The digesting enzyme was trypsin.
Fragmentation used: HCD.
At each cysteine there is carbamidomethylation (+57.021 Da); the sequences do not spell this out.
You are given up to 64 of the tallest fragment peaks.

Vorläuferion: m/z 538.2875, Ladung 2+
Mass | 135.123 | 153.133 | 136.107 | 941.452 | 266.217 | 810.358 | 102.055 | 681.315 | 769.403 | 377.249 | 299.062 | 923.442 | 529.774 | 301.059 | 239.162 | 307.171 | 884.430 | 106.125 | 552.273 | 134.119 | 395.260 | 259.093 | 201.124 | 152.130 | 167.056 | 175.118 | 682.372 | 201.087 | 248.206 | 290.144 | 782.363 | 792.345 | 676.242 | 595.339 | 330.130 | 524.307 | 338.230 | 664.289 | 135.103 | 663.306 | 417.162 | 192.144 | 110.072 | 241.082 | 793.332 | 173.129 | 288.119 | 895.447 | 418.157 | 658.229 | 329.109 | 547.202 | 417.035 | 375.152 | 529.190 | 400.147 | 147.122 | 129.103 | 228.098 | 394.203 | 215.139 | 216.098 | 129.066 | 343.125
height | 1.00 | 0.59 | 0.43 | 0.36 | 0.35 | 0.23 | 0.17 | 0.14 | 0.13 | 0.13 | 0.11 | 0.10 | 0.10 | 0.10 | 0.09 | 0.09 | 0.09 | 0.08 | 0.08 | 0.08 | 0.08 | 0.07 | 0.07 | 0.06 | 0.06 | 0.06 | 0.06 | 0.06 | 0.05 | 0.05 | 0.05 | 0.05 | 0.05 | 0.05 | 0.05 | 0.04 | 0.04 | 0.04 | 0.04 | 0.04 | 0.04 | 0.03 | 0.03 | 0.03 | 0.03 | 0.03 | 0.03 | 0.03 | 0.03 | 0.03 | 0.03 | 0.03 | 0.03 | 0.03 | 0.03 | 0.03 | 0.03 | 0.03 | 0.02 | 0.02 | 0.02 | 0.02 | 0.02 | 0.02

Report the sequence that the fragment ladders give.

Precursor record: m/z 538.2875 | charge 2+ | neutral mass 1074.560 Da.

y series, read from the C-terminus, beginning at water plus a proton (19.018):
y1 153.133: +134.115 = K(+6.02)
y2 266.217: +113.084 = L/I
y3 395.260: +129.043 = E
y4 524.307: +129.047 = E
y5 595.339: +71.032 = A
y6 682.372: +87.033 = S
y7 769.403: +87.031 = S
y8 884.430: +115.027 = D
y9 941.452: +57.022 = G
Gap between the last y ion and the whole peptide (MH+): 134.12 = K(+6.02)

Start at 1.007 (a proton) and follow the b series from the N-terminus:
b ion 192.144: +191.137 = unidentified residues
b ion 307.171: +115.027 = D
b ion 394.203: +87.032 = S
b ion 552.273: +158.070 = a gap that could be A + S, or G + T
b ion 681.315: +129.042 = E
b ion 810.358: +129.043 = E
b ion 923.442: +113.084 = L/I
Gap between the last b ion and the whole peptide (MH+, less water): 134.12 = K(+6.02)

Record: peptide K[Label:13C(6)]GDSSAEELK[Label:13C(6)], matched; mass 1074.560 Da, calculated. These steps cannot tell L from I.

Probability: 99%
Ions assigned: [(153.133, "y(1)"), (266.217, "y(2)"), (395.260, "y(3)"), (524.307, "y(4)"), (595.339, "y(5)"), (682.372, "y(6)"), (769.403, "y(7)"), (884.430, "y(8)"), (941.452, "y(9)"), (192.144, "b(2)"), (307.171, "b(3)"), (394.203, "b(4)"), (552.273, "b(6)"), (681.315, "b(7)"), (810.358, "b(8)"), (923.442, "b(9)"), (135.123, "y(1)-H2O"), (136.107, "y(1)-NH3"), (248.206, "y(2)-H2O"), (377.249, "y(3)-H2O"), (175.118, "b(2)-NH3"), (290.144, "b(3)-NH3"), (663.306, "b(7)-H2O"), (664.289, "b(7)-NH3"), (792.345, "b(8)-H2O"), (793.332, "b(8)-NH3"), (782.363, "a(8)"), (895.447, "a(9)"), (529.774, "parent-NH3 2+"), (201.087, "internal AE"), (241.082, "internal EE-H2O"), (259.093, "internal EE"), (288.119, "internal SAE"), (330.130, "internal AEE"), (375.152, "internal SSAE"), (417.162, "internal SAEE"), (102.055, "imm E")]